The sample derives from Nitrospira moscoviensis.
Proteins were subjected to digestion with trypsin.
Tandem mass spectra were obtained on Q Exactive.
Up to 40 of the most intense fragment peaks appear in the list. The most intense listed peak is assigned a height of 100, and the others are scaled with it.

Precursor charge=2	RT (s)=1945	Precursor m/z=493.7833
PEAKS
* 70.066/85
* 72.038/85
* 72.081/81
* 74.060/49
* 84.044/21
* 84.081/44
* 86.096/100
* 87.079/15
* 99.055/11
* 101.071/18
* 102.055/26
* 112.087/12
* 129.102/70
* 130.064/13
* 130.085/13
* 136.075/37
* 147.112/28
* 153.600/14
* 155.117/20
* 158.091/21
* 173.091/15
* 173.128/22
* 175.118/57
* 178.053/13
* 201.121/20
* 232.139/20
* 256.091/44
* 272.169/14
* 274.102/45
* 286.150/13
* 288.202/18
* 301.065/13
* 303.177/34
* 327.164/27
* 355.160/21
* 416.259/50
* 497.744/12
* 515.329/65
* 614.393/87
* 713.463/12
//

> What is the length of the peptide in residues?
10 residues.

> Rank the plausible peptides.
GDTVVVIAGR
Confidence: 0.99

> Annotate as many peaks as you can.
86.096 = Imm-L/I, 614.393 = y(6), 72.081 = Imm-V, 515.329 = y(5), 175.118 = y(1), 416.259 = y(4), 74.060 = Imm-T, 274.102 = b(3), 256.091 = b(3)-H2O, 303.177 = y(3), 173.128 = int(TV-CO), 355.160 = b(4)-H2O, 158.091 = y(1)-NH3, 201.121 = int(TV), 232.139 = y(2), 286.150 = y(3)-NH3, 112.087 = Imm-R-NH3, 713.463 = y(7)

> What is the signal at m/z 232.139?
That peak, m/z 232.139, is y(2): the last 2 residues (GR), charge 1+.